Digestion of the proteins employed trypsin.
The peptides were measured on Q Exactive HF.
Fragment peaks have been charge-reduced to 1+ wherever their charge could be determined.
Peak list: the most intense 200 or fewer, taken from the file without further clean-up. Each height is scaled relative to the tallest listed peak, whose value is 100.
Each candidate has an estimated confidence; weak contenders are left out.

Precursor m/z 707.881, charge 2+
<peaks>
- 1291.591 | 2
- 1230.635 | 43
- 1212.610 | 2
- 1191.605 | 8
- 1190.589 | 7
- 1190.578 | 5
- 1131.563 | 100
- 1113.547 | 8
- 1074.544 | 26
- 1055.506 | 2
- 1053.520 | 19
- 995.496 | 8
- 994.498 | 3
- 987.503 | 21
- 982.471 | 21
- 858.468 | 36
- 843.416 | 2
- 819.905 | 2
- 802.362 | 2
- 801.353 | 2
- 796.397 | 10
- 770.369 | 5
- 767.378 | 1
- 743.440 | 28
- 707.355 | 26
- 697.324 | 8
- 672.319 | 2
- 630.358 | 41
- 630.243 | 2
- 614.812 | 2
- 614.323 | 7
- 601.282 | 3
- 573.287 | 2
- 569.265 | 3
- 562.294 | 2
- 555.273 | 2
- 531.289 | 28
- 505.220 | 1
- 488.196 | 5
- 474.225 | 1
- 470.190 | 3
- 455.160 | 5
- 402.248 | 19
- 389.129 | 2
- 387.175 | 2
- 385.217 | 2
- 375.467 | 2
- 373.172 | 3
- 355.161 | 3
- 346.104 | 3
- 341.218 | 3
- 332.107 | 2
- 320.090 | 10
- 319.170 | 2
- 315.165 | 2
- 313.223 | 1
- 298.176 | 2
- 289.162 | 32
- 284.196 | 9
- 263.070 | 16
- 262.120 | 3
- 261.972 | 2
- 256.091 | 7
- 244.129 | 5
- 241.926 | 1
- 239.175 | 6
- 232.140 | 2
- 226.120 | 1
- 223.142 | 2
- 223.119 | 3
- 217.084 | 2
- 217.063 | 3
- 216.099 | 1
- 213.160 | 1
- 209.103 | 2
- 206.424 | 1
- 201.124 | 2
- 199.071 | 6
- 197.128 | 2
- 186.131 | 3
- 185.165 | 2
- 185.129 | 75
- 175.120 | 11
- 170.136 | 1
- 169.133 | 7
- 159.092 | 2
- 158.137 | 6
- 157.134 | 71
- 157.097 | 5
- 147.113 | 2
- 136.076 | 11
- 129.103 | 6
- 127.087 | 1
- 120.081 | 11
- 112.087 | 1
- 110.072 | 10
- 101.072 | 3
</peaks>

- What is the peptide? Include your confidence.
    AIVGSEDIVEIGGR | confident

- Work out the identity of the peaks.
  y11 1131.563, b2 185.129, a2 157.134, y12 1230.635, y6 630.358, y8 858.468, y3 289.162, y7 743.440, y5 531.289, y10 1074.544, y9 987.503, y4 402.248, y1 175.120, b3 284.196, y11-H2O 1113.547, b10-H2O 995.496, int(VG-CO) 129.103, a2 isotope 158.137, int(SE-H2O) 199.071, int(VGS) 244.129, int(VG) 157.097, int(VGSE) 373.172, b2 isotope 186.131, b4 341.218, y2 232.140, b7 672.319, int(SED) 332.107, int(SE) 217.084, int(IV-CO) 185.165, int(GSED) 389.129, y4-NH3 385.217, a4 313.223, Imm-R-NH3 112.087, int(IV) 213.160, int(VGS-H2O) 226.120

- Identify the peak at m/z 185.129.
  The signal at m/z 185.129 is annotated b2: the first 2 residues (AI), charge 1+.

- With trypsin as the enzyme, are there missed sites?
  Missed cleavages: none.